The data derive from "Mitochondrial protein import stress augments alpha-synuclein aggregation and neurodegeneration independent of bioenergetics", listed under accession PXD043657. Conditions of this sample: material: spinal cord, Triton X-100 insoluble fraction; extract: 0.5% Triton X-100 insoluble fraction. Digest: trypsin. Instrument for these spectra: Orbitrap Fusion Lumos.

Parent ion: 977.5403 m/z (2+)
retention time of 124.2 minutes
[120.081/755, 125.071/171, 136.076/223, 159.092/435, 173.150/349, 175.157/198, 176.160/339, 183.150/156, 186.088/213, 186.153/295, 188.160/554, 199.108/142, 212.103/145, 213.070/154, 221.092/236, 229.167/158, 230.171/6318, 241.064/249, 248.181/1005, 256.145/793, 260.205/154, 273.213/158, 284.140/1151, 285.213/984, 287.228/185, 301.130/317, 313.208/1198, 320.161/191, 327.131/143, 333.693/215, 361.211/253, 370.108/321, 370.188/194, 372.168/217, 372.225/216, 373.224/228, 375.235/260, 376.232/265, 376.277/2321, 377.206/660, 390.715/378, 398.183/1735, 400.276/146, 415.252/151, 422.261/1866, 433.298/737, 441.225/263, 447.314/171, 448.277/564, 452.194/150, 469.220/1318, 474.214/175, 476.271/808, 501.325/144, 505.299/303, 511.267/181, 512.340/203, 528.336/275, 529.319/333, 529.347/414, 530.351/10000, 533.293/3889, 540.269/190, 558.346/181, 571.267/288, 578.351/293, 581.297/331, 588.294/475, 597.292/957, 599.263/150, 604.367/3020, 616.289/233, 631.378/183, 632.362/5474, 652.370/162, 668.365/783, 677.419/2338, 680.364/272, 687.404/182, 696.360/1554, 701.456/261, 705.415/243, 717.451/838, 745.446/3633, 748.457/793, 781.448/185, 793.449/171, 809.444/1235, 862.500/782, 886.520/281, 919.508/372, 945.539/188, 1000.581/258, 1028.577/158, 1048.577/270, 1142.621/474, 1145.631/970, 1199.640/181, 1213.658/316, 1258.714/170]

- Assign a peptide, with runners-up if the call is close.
  - (tmt)-M(ox)YGVLPWNAFPGK(tmt) [99%]

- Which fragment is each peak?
  Imm-F: 120.081
Imm-Y: 136.076
Imm-W: 159.092
tag ion: 230.171
int. YGV: 320.161
int. WNA: 372.168
y1: 376.277
b1: 377.206
int. PWN: 398.183
y2: 433.298
int. PWNA: 469.220
b2-64: 476.271
int. LPWN: 511.267
y3-18: 512.340
y3: 530.351
b3-64: 533.293
b2: 540.269
b3: 597.292
int. PWNAF: 616.289
b4-64: 632.362
a4: 668.365
y4: 677.419
b4: 696.360
b5-64: 745.446
y5: 748.457
a5: 781.448
b5: 809.444
y6: 862.500
p-64^2: 945.539
b7-64: 1028.577
y7: 1048.577
b8-64: 1142.621
y8: 1145.631
b9-64: 1213.658
y9: 1258.714

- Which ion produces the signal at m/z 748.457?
  m/z: 748.457 | Ion: y5 | Description: the last 5 residues (AFPGK), charge 1+

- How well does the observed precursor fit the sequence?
  +3.7 ppm, based on a calculated m/z of 977.5367.